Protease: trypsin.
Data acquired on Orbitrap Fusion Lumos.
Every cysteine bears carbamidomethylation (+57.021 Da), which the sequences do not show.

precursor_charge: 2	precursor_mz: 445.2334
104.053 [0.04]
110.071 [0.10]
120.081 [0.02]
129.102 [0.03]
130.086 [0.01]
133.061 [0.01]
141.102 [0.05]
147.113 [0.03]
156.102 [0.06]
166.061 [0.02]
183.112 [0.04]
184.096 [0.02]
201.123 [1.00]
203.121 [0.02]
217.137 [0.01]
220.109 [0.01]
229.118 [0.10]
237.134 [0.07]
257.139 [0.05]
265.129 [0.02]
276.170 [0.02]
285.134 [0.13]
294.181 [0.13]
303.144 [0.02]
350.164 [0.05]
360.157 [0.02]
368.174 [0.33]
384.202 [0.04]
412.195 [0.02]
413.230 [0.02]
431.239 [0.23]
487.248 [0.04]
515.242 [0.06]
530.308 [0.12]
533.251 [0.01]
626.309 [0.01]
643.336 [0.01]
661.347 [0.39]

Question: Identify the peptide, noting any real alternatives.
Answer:
1) DIMVHFK, probability 99%

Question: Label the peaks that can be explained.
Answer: a2 201.123, y5 661.347, internal-MVH 368.174, y3 431.239, y2 294.181, internal-HF 285.134, y4 530.308, imm. H 110.071, b2 229.118, internal-VH 237.134, internal-MVHF 515.242, internal-HF-CO 257.139, internal-VHF 384.202, imm. M 104.053, y1-H2O 129.102, y1 147.113, imm. F 120.081, b3 360.157, y2-H2O 276.170, y3-H2O 413.230, y1-NH3 130.086

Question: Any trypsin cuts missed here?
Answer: No site was missed.

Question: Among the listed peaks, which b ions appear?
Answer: b2 and b3.

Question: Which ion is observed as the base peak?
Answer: m/z 201.123 is identified as a2, representing the first 2 residues (DI), charge 1+, minus CO.